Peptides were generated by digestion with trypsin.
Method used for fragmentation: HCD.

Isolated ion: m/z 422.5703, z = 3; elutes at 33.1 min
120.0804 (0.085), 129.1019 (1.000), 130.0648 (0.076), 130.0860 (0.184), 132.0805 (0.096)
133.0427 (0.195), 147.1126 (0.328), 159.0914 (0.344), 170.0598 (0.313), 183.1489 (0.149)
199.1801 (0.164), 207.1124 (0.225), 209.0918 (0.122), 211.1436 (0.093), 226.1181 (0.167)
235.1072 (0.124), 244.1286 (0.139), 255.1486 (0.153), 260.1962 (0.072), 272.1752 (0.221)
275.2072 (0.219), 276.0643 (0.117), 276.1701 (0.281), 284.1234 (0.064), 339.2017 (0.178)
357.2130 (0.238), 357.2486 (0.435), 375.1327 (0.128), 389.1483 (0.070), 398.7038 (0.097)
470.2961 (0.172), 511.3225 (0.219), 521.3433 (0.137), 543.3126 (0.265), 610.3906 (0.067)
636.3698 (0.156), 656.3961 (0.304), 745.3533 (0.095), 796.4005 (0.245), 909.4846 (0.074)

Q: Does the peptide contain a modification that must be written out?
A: Modified: yes (carbamidomethylation on C5).

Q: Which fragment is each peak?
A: y1 +K (147.1126), y2 +K (275.2072), y4 +VF (521.3433), y5 +D (636.3698), y6 +C(cam) (796.4005), y6 2+ (398.7038), y7 +L (909.4846), b2 +DK (244.1286), b3 +L (357.2130), b4 +L (470.2961), b6 +C(cam)D (745.3533), y1-H2O (129.1019), y1-NH3 (130.0860), b2-H2O (226.1181), b3-H2O (339.2017), int. C(cam)DV (375.1327), int. LC(cam)D (389.1483), Imm-F (120.0804), Imm-C(cam) (133.0427)

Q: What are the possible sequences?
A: DKLLC(cam)DVFKK (99%)